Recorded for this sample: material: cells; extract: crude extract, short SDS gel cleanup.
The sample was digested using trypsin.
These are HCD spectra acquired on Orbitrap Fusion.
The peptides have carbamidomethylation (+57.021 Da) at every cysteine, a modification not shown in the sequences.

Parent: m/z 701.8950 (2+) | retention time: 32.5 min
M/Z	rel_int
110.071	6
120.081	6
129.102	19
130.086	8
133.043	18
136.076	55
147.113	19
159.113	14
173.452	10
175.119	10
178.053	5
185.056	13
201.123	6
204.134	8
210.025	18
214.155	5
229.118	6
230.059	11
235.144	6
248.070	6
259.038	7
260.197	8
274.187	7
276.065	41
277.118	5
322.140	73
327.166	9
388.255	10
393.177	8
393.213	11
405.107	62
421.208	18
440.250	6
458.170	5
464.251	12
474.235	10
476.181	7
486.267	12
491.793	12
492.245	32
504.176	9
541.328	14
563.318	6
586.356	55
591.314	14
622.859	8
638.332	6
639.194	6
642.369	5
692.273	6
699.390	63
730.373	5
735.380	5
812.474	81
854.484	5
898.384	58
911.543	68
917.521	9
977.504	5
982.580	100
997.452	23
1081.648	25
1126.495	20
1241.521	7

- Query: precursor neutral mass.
  The m/z less the proton mass (1.00728), all multiplied by 2, is 1401.775 Da.

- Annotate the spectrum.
  147.11 (y1 +K), 204.13 (y2 +G), 486.27 (y5 +PNA), 642.37 (y6 +R), 699.39 (y7 +G), 812.47 (y8 +I), 911.54 (y9 +V), 982.58 (y10 +A), 491.79 (y10²⁺), 1081.65 (y11 +V), 541.33 (y11²⁺), 622.86 (y12²⁺ +Y), 322.14 (b3 +TGY), 421.21 (b4 +V), 492.25 (b5 +A), 591.31 (b6 +V), 917.52 (b9 +IGR), 129.10 (y1-H2O), 130.09 (y1-NH3), 474.24 (b5-H2O), 393.21 (a4), 464.25 (a5), 563.32 (a6), 136.08 (imm Y)

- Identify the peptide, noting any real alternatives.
  TGYVAVIGRPNAGK
Match confidence: 99%

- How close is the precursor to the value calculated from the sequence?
  The theoretical m/z is 701.8937, which gives an error of +1.9 ppm.

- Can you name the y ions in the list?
  y1, y2, y5, y6, y7, y8, y9, y10, y11 and y12.

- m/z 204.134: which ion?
  Peak m/z 204.134 -> y2: the last 2 residues (GK), charge 1+.

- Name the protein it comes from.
  GTPase Era (era, A0AA86AL93, Sulfurospirillum multivorans), residues 7 to 20.